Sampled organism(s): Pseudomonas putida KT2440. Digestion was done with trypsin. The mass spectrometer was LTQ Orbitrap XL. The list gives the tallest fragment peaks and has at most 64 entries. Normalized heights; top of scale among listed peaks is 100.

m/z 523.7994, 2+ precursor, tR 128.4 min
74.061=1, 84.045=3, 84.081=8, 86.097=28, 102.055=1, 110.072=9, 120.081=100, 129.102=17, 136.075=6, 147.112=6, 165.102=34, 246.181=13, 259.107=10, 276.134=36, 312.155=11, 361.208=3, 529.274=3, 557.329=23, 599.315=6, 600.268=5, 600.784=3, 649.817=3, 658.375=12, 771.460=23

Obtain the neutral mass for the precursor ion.
The calculation (m/z − 1.00728) × 2 returns 1045.584 Da.

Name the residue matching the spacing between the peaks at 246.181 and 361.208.
Measured gap 115.027 versus residue mass 115.027: a match to aspartate (D).

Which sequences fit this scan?
FQLTPVDVK (confidence 0.99)

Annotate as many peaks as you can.
74.061 is immonium T, 84.045 is immonium Q-NH3, 84.081 is immonium K-NH3, 86.097 is immonium L/I, 120.081 is immonium F, 129.102 is y1-H2O, 147.112 is y1, 246.181 is y2, 259.107 is b2-NH3, 276.134 is b2, 312.155 is PVD internal, 361.208 is y3, 557.329 is y5, 658.375 is y6, 771.460 is y7

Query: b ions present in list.
b2.